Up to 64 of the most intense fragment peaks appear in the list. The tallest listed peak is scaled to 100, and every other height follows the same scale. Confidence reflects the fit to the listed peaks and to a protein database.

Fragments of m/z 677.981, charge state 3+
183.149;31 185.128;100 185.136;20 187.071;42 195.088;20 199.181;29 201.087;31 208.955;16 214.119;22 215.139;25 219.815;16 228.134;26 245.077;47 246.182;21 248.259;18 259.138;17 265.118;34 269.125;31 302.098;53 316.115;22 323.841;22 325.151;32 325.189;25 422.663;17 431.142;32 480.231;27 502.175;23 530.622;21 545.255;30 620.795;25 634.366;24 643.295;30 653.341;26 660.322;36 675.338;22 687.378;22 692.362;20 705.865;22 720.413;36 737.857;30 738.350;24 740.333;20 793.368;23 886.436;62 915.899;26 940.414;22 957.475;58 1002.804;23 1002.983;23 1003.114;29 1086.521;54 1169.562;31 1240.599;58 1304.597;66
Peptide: IAEDEGIAM(+15.99)EAGHW(+31.99)DLVK
Confidence: 40%
Observed mass: 2030.921 Da
Matched peaks: 246.18 [y2] | 692.36 [y5] | 886.44 [y7] | 957.48 [y8] | 1086.52 [y9] | 1304.60 [y11] | 737.86 [y13^2] | 185.13 [b2] | 675.34 [y5-17] | 1169.56 [y10-64] | 1240.60 [y11-64] | 793.37 [y14-18^2] | 915.90 [y16-17^2] | 302.10 [internal DEG] | 316.12 [internal AED] | 431.14 [internal EDEG]

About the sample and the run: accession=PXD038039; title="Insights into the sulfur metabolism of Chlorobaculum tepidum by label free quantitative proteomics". The material is from Chlorobaculum tepidum TLS. Peptides were produced with trypsin as the protease. Which fragmentation method? HCD.